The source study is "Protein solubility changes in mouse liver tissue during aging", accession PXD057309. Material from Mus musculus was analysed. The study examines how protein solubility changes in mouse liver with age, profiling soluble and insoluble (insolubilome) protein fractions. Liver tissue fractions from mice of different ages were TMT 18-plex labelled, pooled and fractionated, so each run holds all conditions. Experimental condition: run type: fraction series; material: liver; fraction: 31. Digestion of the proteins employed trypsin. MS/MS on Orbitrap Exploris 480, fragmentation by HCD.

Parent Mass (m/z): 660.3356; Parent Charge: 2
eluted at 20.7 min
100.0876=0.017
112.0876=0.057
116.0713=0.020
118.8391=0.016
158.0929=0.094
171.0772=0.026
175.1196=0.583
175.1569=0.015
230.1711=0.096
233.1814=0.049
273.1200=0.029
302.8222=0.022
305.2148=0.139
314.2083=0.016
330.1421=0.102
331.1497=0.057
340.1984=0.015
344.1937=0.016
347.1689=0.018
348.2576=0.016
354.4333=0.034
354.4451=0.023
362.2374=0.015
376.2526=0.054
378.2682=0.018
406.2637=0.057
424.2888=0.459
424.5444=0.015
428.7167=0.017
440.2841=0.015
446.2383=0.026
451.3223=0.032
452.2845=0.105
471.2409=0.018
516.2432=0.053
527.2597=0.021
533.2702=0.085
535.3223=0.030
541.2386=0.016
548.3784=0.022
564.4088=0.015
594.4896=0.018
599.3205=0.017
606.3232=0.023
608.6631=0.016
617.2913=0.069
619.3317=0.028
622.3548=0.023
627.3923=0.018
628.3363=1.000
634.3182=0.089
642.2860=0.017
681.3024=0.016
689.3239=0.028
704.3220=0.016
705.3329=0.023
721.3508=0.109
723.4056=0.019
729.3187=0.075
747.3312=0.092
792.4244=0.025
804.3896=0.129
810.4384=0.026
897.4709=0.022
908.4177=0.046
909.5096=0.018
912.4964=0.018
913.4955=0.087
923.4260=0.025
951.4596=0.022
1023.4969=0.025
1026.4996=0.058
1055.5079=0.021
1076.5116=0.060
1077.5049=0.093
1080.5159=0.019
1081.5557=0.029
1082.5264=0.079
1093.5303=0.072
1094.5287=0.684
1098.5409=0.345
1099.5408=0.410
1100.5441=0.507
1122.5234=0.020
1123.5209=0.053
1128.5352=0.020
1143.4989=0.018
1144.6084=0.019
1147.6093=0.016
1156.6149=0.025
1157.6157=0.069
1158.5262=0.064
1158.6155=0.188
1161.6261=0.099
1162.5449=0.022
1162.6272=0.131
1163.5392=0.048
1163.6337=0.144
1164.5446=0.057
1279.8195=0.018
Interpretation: (+304.21)-FM(+15.99)STSVGDR (very high, 99%)
Calculated monoisotopic mass: 1318.6512 Da | Precursor error: +4.1 ppm | Backbone bonds with an ion: 7 of 8 | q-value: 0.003 | Residues the ladder does not order: G7-D8
Ion assignments: p-CH4SO++ 628.3363 | y1 175.1196 | a1 424.2888 | cleaved tag 305.2148 | y8-CH4SO 804.3896 | y7 721.3508 | b1 452.2845 | y3-NH3 330.1421 | y1-NH3 158.0929 | y6 634.3182 | y5 533.2702 | y6-NH3 617.2913 | R-NH3 immonium 112.0876 | y5-NH3 516.2432 | b2-CH4SO 535.3223 | b8-CH4SO 1081.5557 | y2-NH3 273.1200 | y4 446.2383 | b5-CH4SO 810.4384 | b3-CH4SO 622.3548 | b4-CH4SO 723.4056 | y3 347.1689 | b6-CH4SO 909.5096 | b2 599.3205 | y7-NH3 704.3220